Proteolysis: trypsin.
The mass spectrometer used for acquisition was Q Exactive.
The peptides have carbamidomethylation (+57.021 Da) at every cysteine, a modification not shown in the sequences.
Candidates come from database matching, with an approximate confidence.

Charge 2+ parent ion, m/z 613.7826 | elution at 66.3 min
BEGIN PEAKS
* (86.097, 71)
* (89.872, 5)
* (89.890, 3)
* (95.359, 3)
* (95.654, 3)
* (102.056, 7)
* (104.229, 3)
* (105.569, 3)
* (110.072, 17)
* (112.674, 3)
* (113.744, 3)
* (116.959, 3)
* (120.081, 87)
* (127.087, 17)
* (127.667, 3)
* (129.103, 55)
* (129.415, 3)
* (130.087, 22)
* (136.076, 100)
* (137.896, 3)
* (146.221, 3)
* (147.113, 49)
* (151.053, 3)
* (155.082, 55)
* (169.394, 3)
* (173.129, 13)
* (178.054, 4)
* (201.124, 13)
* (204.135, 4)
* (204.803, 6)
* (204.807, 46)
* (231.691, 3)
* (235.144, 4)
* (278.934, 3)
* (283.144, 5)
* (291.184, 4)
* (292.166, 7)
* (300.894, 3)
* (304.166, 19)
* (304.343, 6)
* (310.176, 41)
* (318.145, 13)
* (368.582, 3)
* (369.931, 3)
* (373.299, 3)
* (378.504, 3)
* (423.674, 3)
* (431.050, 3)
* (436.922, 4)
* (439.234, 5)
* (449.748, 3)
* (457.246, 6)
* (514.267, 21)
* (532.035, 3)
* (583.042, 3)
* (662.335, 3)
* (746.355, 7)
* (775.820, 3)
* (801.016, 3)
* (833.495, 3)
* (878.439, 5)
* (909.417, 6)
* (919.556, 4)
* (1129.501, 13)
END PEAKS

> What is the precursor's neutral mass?
1225.551 Da = 2 × (m/z − 1.00728).

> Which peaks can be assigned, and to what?
147.11 (y1 +K); 310.18 (y2 +Y); 457.25 (y3 +F); 514.27 (y4 +G); 746.36 (y6 +MT); 909.42 (y7 +Y); 1129.50 (y9 +GY); 155.08 (b2 +PG); 318.15 (b3 +Y); 129.10 (y1-18); 130.09 (y1-17); 292.17 (y2-18); 439.23 (y3-18); 127.09 (a2); 120.08 (imm F); 136.08 (imm Y)

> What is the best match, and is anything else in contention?
PGYYMTGFYK (confident, 99%)

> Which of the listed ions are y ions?
y1, y2, y3, y4, y6, y7 and y9.

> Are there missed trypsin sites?
None.

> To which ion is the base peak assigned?
You are looking at imm Y at m/z 136.076, which corresponds to the immonium ion of tyrosine.

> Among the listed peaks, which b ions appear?
b2 and b3.